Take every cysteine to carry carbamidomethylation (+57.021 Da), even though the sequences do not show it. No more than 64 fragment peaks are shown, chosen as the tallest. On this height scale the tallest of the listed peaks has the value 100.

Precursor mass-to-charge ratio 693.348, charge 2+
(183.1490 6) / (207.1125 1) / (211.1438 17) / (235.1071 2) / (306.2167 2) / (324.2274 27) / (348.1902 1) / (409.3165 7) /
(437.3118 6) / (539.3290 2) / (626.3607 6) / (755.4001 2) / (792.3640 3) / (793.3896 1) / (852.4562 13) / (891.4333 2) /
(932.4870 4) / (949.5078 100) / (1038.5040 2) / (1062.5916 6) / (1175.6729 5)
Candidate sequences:
1. SFLFVGCGETLR, probability 0.90
Modified residues: only the fixed ones
Chemical formula: C62H96N16O18S
Share of listed intensity explained: 5%
Bond coverage: 4 of 11
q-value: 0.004
Precursor neutral mass: 1384.681 Da
What each peak is:
(183.1490 6) <?> / (207.1125 1) <a(2)> / (211.1438 17) <?> / (235.1071 2) <b(2)> / (306.2167 2) <?> / (324.2274 27) <?> / (348.1902 1) <b(3)> / (409.3165 7) <?> /
(437.3118 6) <?> / (539.3290 2) <?> / (626.3607 6) <?> / (755.4001 2) <?> / (792.3640 3) <y(7)> / (793.3896 1) <?> / (852.4562 13) <?> / (891.4333 2) <y(8)> /
(932.4870 4) <?> / (949.5078 100) <?> / (1038.5040 2) <y(9)> / (1062.5916 6) <?> / (1175.6729 5) <?>
Another precursor seems to contribute: LPLLPPESPGPLR (2+, m/z 693.41): b(2) (211.1438) | b(3) (324.2274) | b(4) (437.3118) | y(5) (539.3290) | y(6) (626.3607) | y(7) (755.4001) | y(8) (852.4562) | y(9) (949.5078) | y(10) (1062.5916) | y(11) (1175.6729)

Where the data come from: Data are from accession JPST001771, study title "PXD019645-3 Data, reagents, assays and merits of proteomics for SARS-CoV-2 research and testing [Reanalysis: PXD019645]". Conditions of this sample: material: cells. Digestion was done with trypsin. Instrument used: Orbitrap Fusion Lumos.